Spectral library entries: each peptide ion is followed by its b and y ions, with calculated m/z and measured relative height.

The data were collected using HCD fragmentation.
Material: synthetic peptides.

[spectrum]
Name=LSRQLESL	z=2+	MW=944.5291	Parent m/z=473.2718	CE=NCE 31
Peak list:
132.102 ... 46 y1
201.123 ... 14 b2
219.134 ... 67 y2
243.145 ... 1 b4++
299.687 ... 3 b5++
357.224 ... 11 b3
364.208 ... 3 b6++
407.725 ... 5 b7++
485.283 ... 19 b4
598.367 ... 39 b5
727.410 ... 100 b6
745.420 ... 6 y6
814.442 ... 39 b7
832.452 ... 25 y7

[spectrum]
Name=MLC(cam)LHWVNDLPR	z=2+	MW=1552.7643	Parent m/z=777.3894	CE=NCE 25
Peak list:
175.119 ... 7 y1
245.132 ... 7 b2
272.172 ... 25 y2
385.256 ... 81 y3
405.162 ... 39 b3
500.283 ... 4 y4
518.247 ... 12 b4
518.770 ... 22 y8++
575.312 ... 8 y9++
614.326 ... 27 y5
655.305 ... 100 b5
711.869 ... 13 y11++
713.394 ... 37 y6
841.385 ... 31 b6
899.473 ... 81 y7
940.453 ... 20 b7
1036.532 ... 64 y8
1054.496 ... 2 b8
1149.616 ... 16 y9
1169.523 ... 52 b9
1282.607 ... 15 b10
1309.647 ... 10 y10

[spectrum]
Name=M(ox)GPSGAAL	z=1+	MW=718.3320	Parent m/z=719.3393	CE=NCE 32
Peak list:
203.139 ... 9 y2
205.064 ... 19 b2
302.117 ... 19 b3
389.149 ... 21 b4
446.170 ... 23 b5
515.282 ... 100 y6
517.208 ... 90 b6
572.304 ... 16 y7
588.245 ... 54 b7

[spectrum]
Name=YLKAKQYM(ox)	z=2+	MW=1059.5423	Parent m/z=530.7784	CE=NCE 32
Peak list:
166.053 ... 38 y1
277.155 ... 19 b2
329.117 ... 20 y2
366.724 ... 2 b6++
392.705 ... 45 y6++
405.250 ... 3 b3
448.255 ... 1 b7++
449.247 ... 23 y7++
457.175 ... 7 y3
476.287 ... 10 b4
585.270 ... 20 y4
604.382 ... 3 b5
656.307 ... 64 y5
732.440 ... 10 b6
784.402 ... 100 y6
895.504 ... 7 b7
897.486 ... 15 y7

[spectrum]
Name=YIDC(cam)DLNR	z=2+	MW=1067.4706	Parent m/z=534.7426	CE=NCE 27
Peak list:
175.119 ... 2 y1
277.155 ... 15 b2
289.162 ... 2 y2
392.182 ... 4 b3
396.669 ... 2 y6++
402.246 ... 5 y3
453.211 ... 3 y7++
517.273 ... 5 y4
677.304 ... 16 y5
792.331 ... 100 y6
905.415 ... 9 y7

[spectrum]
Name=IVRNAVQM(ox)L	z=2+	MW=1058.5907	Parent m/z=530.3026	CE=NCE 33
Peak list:
132.102 ... 6 y1
213.160 ... 5 b2
277.674 ... 6 b5++
279.137 ... 43 y2
327.208 ... 8 b6++
369.261 ... 9 b3
391.238 ... 20 b7++
407.196 ... 7 y3
464.755 ... 9 b8++
483.304 ... 7 b4
554.341 ... 36 b5
653.409 ... 100 b6
781.468 ... 83 b7
847.445 ... 9 y7
928.503 ... 8 b8
946.514 ... 3 y8

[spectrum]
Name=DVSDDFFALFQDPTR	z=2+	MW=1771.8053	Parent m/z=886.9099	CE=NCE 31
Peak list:
175.119 ... 31 y1
215.103 ... 20 b2
302.135 ... 6 b3
373.219 ... 100 y3
417.162 ... 6 b4
488.246 ... 16 y4
532.189 ... 6 b5
616.305 ... 20 y5
679.257 ... 6 b6
763.373 ... 59 y6
826.325 ... 4 b7
876.457 ... 45 y7
897.362 ... 2 b8
947.495 ... 61 y8
1094.563 ... 47 y9
1241.631 ... 18 y10
1356.658 ... 10 y11
1471.685 ... 6 y12
1558.717 ... 6 y13

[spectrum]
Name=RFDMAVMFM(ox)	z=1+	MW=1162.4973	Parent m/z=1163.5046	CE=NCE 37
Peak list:
304.177 ... 13 b2
419.204 ... 100 b3
550.244 ... 17 b4
621.281 ... 15 b5
720.350 ... 10 b6
851.390 ... 4 b7

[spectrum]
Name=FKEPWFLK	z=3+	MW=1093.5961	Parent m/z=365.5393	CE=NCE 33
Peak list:
147.113 ... 100 y1
203.110 ... 1 b3++
204.136 ... 4 y3++
260.197 ... 70 y2
276.171 ... 26 b2
344.676 ... 2 b5++
345.702 ... 3 y5++
405.213 ... 40 b3
407.265 ... 61 y3
474.271 ... 1 y7++
502.266 ... 6 b4
593.345 ... 11 y4
688.345 ... 4 b5
690.397 ... 13 y5
819.440 ... 2 y6

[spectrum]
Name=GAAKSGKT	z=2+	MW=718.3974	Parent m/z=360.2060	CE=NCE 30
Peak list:
120.066 ... 100 y1
129.066 ... 62 b2
200.103 ... 10 b3
248.160 ... 14 y2
260.658 ... 9 y5++
296.177 ... 23 y6++
305.182 ... 10 y3
328.198 ... 13 b4
331.695 ... 30 y7++
392.214 ... 51 y4
415.230 ... 13 b5
520.309 ... 33 y5
591.346 ... 65 y6
600.346 ... 24 b7